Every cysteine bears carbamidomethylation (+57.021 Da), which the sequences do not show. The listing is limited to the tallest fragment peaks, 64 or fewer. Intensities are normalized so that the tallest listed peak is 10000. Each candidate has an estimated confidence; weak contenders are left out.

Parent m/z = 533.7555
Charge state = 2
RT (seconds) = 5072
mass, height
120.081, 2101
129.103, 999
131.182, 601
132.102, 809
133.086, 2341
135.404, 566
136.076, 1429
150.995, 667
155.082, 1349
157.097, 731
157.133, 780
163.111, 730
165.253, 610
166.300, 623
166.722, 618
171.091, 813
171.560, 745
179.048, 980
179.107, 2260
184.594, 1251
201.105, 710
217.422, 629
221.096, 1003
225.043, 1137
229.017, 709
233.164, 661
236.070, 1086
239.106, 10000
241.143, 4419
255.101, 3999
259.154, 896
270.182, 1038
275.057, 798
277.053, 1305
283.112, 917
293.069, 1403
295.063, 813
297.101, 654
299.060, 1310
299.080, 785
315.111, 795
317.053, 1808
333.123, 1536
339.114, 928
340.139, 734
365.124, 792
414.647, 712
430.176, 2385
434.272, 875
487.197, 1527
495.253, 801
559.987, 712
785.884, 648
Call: GVLFYGPPGC 0.99
Calculated monoisotopic mass: 1065.4954 Da; Error: +1.0 ppm; Matched intensity: 21%; Peptide ends: one end was not made by the enzyme; Residues whose order the peaks leave open: G1-V2, F4-Y5
Explained peaks:
| m/z | ion |
|---|---|
| 179.048 | y1 +C |
| 236.070 | y2 +G |
| 333.123 | y3 +P |
| 430.176 | y4 +P |
| 487.197 | y5 +G |
| 157.097 | b2 +GV |
| 270.182 | b3 +L |
| 315.111 | y3-H2O |
| 129.103 | a2 |
| 120.081 | F immonium |
| 136.076 | Y immonium |

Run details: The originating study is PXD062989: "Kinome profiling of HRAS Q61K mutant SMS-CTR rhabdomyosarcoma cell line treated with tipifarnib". Origin (species): Homo sapiens. Conditions of this sample: strain: SMS-CTR; material: rhabdomyosarcoma cell line; genotype: HRAS Q61K mutant; extract: multiplexed kinase inhibitor bead enrichment. Cleavage enzyme: trypsin. The instrument was Q Exactive HF, and the fragmentation method was HCD.